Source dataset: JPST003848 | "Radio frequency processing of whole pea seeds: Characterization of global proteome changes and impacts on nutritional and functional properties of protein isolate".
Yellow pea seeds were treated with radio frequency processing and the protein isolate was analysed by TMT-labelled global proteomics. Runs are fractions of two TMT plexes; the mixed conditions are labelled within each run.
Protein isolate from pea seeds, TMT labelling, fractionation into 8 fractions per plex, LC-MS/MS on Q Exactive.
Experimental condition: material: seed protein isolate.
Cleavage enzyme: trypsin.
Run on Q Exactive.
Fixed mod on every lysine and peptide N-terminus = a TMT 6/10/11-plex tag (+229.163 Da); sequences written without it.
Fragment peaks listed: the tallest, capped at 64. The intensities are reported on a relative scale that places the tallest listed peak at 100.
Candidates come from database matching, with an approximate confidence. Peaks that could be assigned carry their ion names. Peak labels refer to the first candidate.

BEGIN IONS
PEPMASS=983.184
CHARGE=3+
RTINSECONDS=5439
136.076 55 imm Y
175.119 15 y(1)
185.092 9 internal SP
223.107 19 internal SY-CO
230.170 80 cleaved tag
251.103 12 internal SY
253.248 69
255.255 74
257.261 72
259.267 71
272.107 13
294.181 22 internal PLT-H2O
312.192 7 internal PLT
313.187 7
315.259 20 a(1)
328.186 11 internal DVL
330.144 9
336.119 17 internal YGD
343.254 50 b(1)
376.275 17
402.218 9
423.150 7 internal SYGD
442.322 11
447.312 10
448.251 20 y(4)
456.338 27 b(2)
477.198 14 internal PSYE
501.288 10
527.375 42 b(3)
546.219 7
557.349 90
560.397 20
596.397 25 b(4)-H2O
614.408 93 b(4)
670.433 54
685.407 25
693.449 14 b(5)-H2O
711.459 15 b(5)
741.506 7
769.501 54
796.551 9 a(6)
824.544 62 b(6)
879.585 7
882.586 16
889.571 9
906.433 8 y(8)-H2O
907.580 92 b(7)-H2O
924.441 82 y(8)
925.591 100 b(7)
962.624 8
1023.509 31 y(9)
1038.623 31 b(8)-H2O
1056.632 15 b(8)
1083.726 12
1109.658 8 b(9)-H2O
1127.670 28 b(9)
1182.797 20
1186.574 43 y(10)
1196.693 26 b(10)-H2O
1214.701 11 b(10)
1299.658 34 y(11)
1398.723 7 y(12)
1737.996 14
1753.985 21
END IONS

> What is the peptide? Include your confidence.
1. LIASPLTMASYGDVLYVPSYESVSR (prob. 0.99)

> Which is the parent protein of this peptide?
Complex III subunit II (KIW84_070535, A0A9D4VI25, Pisum sativum), residues 479 to 503.